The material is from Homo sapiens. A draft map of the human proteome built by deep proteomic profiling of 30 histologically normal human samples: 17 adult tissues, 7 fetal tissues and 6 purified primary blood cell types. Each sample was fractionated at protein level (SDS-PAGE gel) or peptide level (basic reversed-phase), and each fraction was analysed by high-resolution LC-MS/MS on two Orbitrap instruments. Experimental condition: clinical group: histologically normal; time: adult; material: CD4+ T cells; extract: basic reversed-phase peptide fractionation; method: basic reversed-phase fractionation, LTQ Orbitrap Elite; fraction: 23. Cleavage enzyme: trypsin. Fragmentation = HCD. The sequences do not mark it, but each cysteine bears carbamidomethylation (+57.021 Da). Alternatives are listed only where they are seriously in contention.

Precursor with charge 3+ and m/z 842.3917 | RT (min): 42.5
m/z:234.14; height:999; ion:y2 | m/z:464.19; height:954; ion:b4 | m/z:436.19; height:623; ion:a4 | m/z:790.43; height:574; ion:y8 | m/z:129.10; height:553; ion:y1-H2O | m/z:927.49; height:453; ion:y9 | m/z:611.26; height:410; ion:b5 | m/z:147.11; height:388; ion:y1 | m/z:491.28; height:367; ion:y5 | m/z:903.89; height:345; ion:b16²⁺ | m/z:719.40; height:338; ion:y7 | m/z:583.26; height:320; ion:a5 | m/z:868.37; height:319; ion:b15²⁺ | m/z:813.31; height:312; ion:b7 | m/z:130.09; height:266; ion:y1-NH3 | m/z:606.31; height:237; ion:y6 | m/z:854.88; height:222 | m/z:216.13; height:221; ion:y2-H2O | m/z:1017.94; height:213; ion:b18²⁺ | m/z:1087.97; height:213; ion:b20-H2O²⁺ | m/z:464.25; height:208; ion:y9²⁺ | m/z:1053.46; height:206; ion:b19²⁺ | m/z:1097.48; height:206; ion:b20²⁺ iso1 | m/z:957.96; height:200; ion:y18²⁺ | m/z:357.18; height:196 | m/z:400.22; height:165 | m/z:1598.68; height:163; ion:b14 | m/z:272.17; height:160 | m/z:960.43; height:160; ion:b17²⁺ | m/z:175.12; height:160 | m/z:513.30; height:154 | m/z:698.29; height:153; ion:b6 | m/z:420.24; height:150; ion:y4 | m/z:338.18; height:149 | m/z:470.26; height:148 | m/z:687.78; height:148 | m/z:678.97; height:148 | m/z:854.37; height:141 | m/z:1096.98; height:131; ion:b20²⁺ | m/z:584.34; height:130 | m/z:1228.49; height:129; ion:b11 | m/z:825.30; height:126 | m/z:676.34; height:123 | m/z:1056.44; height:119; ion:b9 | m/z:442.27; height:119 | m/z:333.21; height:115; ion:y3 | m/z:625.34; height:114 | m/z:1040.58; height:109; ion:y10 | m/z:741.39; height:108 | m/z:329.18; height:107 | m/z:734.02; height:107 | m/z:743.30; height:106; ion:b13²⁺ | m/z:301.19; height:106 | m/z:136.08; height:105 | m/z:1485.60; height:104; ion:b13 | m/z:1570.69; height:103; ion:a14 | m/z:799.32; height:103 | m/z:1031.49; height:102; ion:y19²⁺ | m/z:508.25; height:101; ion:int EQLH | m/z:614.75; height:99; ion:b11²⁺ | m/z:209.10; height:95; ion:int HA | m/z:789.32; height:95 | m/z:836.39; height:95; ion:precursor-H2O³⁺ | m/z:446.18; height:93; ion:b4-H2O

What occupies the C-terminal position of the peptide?
Lysine, symbol K.

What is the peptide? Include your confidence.
1. (-17.03)-QNTHFSDKDGDEQLHAIDASVSK (prob. 99%)

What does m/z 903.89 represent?
That's b16²⁺ at m/z 903.89, in other words the first 16 residues (QNTHFSDKDGDEQLHA), charge 2+.

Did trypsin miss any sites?
Uncut after K8; total 1.